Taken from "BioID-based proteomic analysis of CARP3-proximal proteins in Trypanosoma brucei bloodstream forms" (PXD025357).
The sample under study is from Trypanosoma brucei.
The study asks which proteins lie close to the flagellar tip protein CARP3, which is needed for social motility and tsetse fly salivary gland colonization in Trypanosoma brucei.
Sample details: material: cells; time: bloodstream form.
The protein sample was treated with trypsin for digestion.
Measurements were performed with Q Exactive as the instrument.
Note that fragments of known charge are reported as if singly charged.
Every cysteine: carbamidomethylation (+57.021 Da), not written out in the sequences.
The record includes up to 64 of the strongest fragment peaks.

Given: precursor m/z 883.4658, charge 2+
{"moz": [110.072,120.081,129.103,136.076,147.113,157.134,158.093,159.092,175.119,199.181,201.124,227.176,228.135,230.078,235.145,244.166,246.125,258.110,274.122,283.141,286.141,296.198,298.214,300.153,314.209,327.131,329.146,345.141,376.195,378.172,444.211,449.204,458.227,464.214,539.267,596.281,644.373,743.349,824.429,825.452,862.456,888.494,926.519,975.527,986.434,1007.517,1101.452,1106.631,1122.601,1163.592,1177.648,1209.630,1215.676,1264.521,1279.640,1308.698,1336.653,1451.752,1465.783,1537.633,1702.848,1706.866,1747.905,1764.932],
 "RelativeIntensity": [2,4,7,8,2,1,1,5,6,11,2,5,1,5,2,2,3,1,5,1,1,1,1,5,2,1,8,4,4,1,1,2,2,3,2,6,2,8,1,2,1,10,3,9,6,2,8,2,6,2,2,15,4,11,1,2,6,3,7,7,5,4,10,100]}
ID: LSDAAVSFSPFPATVTR (confidence 90%)
Formula: C80H124N20O25 | Theoretical neutral mass: 1764.9046 Da | Cleavages seen: 8 of 16 | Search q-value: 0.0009 | Protein: Serine aminopeptidase S33 domain-containing protein (Tb09.211.3880, Q38DC1) | Taxon: Trypanosoma brucei | Observed mass: 1764.917 Da | Order not shown by the fragments: L1-S2, D3-A5, P10-F11, P12-T16
Identified fragments: 120.08 [imm F], 158.09 [y1-NH3], 175.12 [y1], 201.12 [b2], 458.23 [b5], 644.37 [y6], 888.49 [y8], 975.53 [y9], 1122.60 [y10], 1209.63 [y11], 1308.70 [y12]